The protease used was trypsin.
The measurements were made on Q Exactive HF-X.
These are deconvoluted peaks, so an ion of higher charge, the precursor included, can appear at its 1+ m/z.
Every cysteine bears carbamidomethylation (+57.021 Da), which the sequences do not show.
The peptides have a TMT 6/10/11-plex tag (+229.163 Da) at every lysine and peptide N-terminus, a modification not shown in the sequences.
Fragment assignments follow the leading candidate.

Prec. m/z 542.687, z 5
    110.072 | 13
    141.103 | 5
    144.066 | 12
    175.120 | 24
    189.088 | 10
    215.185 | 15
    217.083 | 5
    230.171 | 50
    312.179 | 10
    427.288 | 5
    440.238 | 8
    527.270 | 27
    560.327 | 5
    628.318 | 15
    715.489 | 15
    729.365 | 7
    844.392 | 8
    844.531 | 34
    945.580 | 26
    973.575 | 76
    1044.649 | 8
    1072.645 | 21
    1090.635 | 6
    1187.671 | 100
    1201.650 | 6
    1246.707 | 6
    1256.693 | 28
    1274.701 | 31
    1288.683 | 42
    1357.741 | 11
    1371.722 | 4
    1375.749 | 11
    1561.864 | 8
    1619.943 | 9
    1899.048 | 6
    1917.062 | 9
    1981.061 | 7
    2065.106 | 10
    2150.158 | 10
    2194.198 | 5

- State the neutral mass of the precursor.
  First m/z − 1.00728, then × 5: 2708.399 Da.

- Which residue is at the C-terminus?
  Arginine, symbol R.

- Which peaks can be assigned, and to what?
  {"110.07": "imm. H", "175.12": "y1", "189.09": "TS internal", "217.08": "DT internal", "230.17": "cleaved tag", "312.18": "y2", "440.24": "y3", "527.27": "y4", "560.33": "SKD internal", "628.32": "y5", "715.49": "b2", "729.37": "y6", "844.39": "y7", "844.53": "b3", "945.58": "a4", "973.58": "b4", "1044.65": "a5", "1072.65": "b5", "1187.67": "b6", "1201.65": "y8", "1246.71": "a7", "1256.69": "b7-H2O", "1274.70": "b7", "1288.68": "y9", "1357.74": "b8-CH4SO", "1371.72": "y10-CH4SO", "1917.06": "b11-CH4SO", "1981.06": "b11"}

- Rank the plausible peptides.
  QKEEVDSM[Oxidation]SKDTTSQHR
Confidence: high

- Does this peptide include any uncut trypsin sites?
  2 in total, after K2 and K10.